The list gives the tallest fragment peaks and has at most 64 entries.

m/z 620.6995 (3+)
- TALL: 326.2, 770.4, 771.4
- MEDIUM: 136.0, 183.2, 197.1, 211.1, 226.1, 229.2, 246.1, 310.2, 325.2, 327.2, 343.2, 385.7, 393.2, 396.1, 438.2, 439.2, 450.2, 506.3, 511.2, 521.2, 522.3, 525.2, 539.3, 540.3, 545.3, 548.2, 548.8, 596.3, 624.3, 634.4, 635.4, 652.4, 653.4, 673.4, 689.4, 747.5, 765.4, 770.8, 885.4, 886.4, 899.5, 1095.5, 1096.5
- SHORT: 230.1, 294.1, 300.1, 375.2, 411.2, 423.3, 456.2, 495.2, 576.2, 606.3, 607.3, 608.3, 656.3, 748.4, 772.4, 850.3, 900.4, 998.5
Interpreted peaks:
  770.4 y7
  1095.5 y10
  521.2 b5-H2O
  438.2 b4
  652.4 b6
  539.3 b5
  885.4 y8
  634.4 b6-H2O
  545.3 y5
  624.3 a6
  197.1 b2
  765.4 b7
  385.7 y7++
  653.4 b6 isotope
  673.4 y6
  540.3 b5 isotope
  310.2 b3
  548.2 y10++
  246.1 y2
  886.4 y8 isotope
  1096.5 y10 isotope
  439.2 b4 isotope
  511.2 a5
  747.5 b7-H2O
  656.3 y6-NH3
  998.5 y9
  375.2 y3
Proposed sequence: PVIQTLLPLDPQGLEVK
Reliability: almost certain
Mods: none
Elemental formula: C86H146N20O25
Precursor mass error: -0.1 ppm
Matched intensity: 54%
Protein's organism: Trichodesmium erythraeum
Measured neutral mass: 1859.077 Da
Residues the ladder does not order: P1-V2, G13-L14, V16-K17

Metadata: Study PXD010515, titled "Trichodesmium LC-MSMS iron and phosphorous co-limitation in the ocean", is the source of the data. This one is from Trichodesmium erythraeum IMS101. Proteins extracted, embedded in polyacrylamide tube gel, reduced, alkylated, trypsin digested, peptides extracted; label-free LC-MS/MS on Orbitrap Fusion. Protein cleavage by trypsin. The peptides were measured on Orbitrap Fusion. MS2 resolution: low (0.5 m/z tolerance).